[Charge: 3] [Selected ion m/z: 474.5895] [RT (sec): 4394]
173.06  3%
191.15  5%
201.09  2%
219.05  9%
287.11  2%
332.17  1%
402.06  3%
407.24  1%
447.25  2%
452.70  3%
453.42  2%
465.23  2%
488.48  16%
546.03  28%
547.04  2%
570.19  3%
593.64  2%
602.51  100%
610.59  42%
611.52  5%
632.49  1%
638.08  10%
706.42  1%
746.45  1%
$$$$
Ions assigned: 452.70: y7++, 488.48: y8++, 546.03: y9++, 602.51: y10++, 402.06: y10+++, 638.08: y11++, 219.05: b2+, 201.09: b2-H2O+, 191.15: a2+
Match: FALDAPLNKYNR
ID confidence: 0.90
Close rivals: none
Modified residues: none; Formula: C65H100N18O18; Calculated monoisotopic mass: 1420.7463 Da; Precursor error: +0.3 ppm; Intensity explained: 71%; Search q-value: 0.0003; Residues whose order the peaks leave open: P6-R12

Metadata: Organism(s): Lathyrus oleraceus. Conditions of this sample: strain: k-3358 (low responsive); material: root; treatment: non-inoculated control; time: 4 weeks growth; medium: non-sterile soil. The proteins underwent trypsin digestion. Setup: LTQ Orbitrap, CID. The fragment scans are low resolution (about ±0.5 m/z).